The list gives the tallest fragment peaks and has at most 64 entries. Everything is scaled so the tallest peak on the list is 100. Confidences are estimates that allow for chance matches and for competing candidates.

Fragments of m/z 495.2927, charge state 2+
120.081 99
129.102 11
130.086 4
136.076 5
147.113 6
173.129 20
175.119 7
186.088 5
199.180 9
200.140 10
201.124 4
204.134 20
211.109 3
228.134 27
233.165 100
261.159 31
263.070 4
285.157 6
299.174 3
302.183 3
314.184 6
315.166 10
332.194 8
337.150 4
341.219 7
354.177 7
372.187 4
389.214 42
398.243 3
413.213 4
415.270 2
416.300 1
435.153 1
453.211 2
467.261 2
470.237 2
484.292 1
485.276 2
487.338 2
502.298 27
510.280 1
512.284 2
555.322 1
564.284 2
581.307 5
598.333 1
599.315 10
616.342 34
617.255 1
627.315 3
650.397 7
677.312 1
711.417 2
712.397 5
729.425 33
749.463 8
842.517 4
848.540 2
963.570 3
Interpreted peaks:
ion	m/z
y1 +K	147.113
y2 +G	204.134
y3 +Q	332.194
y4 +G	389.214
y5 +L	502.298
y6 +N	616.342
y7 +I	729.425
y8 +L	842.517
b2 +FL	261.159
y1-H2O	129.102
y1-NH3	130.086
y3-H2O	314.184
y3-NH3	315.166
y4-NH3	372.187
y5-NH3	485.276
y6-NH3	599.315
y7-NH3	712.397
a2	233.165
internal-GQ	186.088
internal-IN-CO	200.140
internal-IN	228.134
internal-NLG	285.157
internal-LGQ	299.174
internal-LIN	341.219
internal-INLG	398.243
internal-NLGQ	413.213
imm. F	120.081
Top hit: FLINLGQGK
Conf.: confident, 99%
Alternative assignments: -
Modified residues: none | Chemical formula: C46H76N12O12 | Share of listed intensity explained: 81% | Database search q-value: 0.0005 | Observed mass: 988.571 Da | Stretches of unproven order: none

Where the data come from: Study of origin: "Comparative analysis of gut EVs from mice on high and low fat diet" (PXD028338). The specimen is from Mus musculus. Sample details: material: small intestine-derived extracellular vesicles; treatment: high-fat diet; extract: ultracentrifugation and sucrose cushion EV pellet. Proteolytic enzyme: trypsin. Mass spectrometer used: Q Exactive HF.